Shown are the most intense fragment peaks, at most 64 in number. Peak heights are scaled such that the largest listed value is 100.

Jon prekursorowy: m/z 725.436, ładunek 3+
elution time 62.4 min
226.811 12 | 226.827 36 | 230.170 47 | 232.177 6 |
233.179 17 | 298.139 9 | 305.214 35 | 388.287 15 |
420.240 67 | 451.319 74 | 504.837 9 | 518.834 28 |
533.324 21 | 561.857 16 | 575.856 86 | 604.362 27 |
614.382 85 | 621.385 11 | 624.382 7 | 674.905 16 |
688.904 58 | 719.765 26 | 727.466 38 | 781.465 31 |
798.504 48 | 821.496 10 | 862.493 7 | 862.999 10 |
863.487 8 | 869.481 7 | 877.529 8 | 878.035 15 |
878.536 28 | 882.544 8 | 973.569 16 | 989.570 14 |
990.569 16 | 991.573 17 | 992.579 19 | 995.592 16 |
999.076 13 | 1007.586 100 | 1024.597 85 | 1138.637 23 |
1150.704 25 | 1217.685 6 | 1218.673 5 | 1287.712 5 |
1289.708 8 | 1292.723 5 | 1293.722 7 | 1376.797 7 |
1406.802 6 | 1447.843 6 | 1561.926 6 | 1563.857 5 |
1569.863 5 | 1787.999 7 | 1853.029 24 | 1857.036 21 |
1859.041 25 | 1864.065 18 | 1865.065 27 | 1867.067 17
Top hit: (tmtpro)-DLAK(tmtpro)NPEALYK(tmtpro)
How sure: near certain, 99%
PTMs: a TMTpro tag on the N-terminus, a TMTpro tag on K4 and a TMTpro tag on K11; Theoretical neutral mass: 2173.2928 Da; Explained intensity: 56%; Backbone bonds with an ion: 10 of 10; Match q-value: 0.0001; Source protein: Isovaleryl-CoA dehydrogenase (Bd1201, Q6MNP2)
Annotated peaks:
226.811 12 (unknown) | 226.827 36 (unknown) | 230.170 47 (unknown) | 232.177 6 (unknown) |
233.179 17 (unknown) | 298.139 9 (internal PEA) | 305.214 35 (whole tag) | 388.287 15 (unknown) |
420.240 67 (b1) | 451.319 74 (y1) | 504.837 9 (unknown) | 518.834 28 (b4^2+) |
533.324 21 (b2) | 561.857 16 (unknown) | 575.856 86 (b5^2+) | 604.362 27 (b3) |
614.382 85 (y2) | 621.385 11 (unknown) | 624.382 7 (b6^2+) | 674.905 16 (unknown) |
688.904 58 (b7^2+) | 719.765 26 (prec-NH3^3+) | 727.466 38 (y3) | 781.465 31 (unknown) |
798.504 48 (y4) | 821.496 10 (y9^2+) | 862.493 7 (b10^2+) | 862.999 10 (b10^2+ isotope) |
863.487 8 (unknown) | 869.481 7 (unknown) | 877.529 8 (unknown) | 878.035 15 (y10^2+) |
878.536 28 (y10^2+ isotope) | 882.544 8 (unknown) | 973.569 16 (unknown) | 989.570 14 (unknown) |
990.569 16 (unknown) | 991.573 17 (unknown) | 992.579 19 (unknown) | 995.592 16 (unknown) |
999.076 13 (unknown) | 1007.586 100 (unknown) | 1024.597 85 (y6) | 1138.637 23 (y7) |
1150.704 25 (b5) | 1217.685 6 (unknown) | 1218.673 5 (unknown) | 1287.712 5 (unknown) |
1289.708 8 (unknown) | 1292.723 5 (unknown) | 1293.722 7 (unknown) | 1376.797 7 (b7) |
1406.802 6 (unknown) | 1447.843 6 (b8) | 1561.926 6 (unknown) | 1563.857 5 (unknown) |
1569.863 5 (unknown) | 1787.999 7 (unknown) | 1853.029 24 (unknown) | 1857.036 21 (unknown) |
1859.041 25 (unknown) | 1864.065 18 (unknown) | 1865.065 27 (unknown) | 1867.067 17 (unknown)

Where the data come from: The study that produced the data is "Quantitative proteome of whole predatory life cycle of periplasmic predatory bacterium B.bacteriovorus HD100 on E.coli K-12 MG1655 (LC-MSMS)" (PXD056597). The sample material stems from Bdellovibrio bacteriovorus HD100. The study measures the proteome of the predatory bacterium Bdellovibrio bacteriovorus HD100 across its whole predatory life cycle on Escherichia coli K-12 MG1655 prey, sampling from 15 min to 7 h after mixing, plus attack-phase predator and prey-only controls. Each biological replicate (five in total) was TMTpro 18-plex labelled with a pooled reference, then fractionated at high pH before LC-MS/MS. Conditions of this sample: strain: HD100 and K-12 MG1655; material: cell pellet; genotype: wild type; medium: Ca/HEPES buffer. Protease used: trypsin. Which instrument? Orbitrap Fusion Lumos.